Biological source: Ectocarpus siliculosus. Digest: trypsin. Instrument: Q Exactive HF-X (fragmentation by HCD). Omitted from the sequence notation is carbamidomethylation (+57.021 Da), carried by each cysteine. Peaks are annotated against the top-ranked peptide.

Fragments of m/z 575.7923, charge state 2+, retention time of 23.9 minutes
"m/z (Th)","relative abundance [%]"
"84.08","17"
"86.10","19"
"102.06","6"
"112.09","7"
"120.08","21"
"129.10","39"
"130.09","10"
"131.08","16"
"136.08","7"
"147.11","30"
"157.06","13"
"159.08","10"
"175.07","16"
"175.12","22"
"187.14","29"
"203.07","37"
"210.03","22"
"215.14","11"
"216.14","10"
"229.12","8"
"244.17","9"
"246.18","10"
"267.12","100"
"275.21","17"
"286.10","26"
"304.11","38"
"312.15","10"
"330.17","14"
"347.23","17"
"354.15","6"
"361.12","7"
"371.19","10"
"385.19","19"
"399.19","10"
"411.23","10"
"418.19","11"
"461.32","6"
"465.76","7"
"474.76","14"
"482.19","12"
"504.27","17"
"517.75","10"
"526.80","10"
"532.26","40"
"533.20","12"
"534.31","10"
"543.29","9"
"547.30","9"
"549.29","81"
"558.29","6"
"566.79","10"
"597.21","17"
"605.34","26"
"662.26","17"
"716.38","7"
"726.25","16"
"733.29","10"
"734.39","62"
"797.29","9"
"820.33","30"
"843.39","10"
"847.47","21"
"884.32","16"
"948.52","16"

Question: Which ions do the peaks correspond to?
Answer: y1 +K at 147.11; y2 +K at 275.21; y4 +CV at 534.31; y5 +A at 605.34; y6 +E at 734.39; y7 +I at 847.47; y8 +T at 948.52; y8^2 at 474.76; b2 +SD at 203.07; b3 +T at 304.11; y1-18 at 129.10; y1-17 at 130.09; y6-18 at 716.38; y8-18^2 at 465.76; b3-18 at 286.10; b4-18 at 399.19; a2 at 175.07; precursor-18^2 at 566.79; internal DTI at 330.17; internal EAC at 361.12; immonium K-17 at 84.08; immonium L/I at 86.10; immonium E at 102.06

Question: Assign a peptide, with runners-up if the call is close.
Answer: {"SDTIEACVKK": 0.99}

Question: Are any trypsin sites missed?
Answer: Total missed: 1 (after K9).